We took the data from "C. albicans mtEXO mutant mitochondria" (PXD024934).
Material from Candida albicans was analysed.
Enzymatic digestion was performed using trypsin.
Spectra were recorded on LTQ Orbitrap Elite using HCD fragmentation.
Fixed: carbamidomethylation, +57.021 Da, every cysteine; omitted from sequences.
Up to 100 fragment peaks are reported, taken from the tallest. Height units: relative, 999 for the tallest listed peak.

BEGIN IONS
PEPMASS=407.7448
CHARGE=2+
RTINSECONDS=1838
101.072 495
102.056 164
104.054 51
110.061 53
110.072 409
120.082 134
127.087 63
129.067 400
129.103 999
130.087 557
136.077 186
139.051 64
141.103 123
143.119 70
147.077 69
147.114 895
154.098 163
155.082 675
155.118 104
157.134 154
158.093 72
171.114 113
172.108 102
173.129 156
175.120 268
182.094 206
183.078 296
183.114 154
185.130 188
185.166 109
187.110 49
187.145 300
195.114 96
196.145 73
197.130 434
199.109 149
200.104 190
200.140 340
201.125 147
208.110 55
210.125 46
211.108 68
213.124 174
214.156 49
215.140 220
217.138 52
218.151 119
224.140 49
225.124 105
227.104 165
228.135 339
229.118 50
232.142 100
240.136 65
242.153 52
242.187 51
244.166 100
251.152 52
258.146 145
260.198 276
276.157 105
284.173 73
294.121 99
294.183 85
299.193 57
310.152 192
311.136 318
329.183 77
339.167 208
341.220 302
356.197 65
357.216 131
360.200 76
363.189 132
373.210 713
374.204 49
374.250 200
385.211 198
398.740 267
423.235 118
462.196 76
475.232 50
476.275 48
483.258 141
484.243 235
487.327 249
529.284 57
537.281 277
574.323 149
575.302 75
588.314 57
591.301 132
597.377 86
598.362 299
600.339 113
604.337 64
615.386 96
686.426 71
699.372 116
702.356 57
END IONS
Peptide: QAQLNLK (65%) / QAQINLK (35%)
Measured neutral mass: 813.475 Da
Peak labels for the leading candidate: y1 (147.11) | y2 (260.20) | y4 (487.33) | y4^2 (244.17) | y5 (615.39) | y6 (686.43) | b2 (200.10) | y1-18 (129.10) | y1-17 (130.09) | y2-18 (242.19) | y3-17 (357.22) | y5-17 (598.36) | b2-18 (182.09) | b2-17 (183.08) | b3-18 (310.15) | b3-17 (311.14) | b4-18 (423.24) | b5-18 (537.28) | a1 (101.07) | a2 (172.11) | parent-18^2 (398.74) | LNL internal (341.22) | QLN internal (356.20)